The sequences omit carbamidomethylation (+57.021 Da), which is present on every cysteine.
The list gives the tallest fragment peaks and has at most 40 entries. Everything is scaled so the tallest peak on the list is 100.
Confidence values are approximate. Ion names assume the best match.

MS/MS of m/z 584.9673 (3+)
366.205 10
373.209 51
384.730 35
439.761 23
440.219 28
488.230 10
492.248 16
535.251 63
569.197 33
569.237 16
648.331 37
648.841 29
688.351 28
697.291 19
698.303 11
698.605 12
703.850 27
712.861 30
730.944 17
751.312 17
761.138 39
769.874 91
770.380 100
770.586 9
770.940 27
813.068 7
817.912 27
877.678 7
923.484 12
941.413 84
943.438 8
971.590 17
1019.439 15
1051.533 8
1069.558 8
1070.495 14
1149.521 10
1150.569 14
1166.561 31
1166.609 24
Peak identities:
y12^2 M+1 770.380
y12^2 769.874
y7 941.413
y8^2 535.251
y3 373.209
y10^2 648.331
internal PY[Phospho]ID 569.197
y11^2 712.861
b4-H2O 440.219
y13-NH3^2 817.912
y11-H2O^2 703.850
y4 488.230
Sequences that fit:
1. TINEILKPY[Phospho]IDPEK 0.99
Monoisotopic mass: 1751.8747 Da; Precursor mass error: +3.1 ppm; Bonds covered: 7 of 13; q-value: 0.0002; From protein: Box C/D snoRNA protein 1 (ZNHIT6, Q9NWK9); Protein's organism: Homo sapiens; Residues whose order the peaks leave open: T1-I2, P8-I10, P12-K14

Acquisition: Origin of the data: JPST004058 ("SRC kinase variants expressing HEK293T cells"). The biological source of the sample is Homo sapiens. Recorded for this sample: strain: HEK293T; material: cell lysate; extract: TiO2 phosphopeptide enrichment. Digestion was done with trypsin.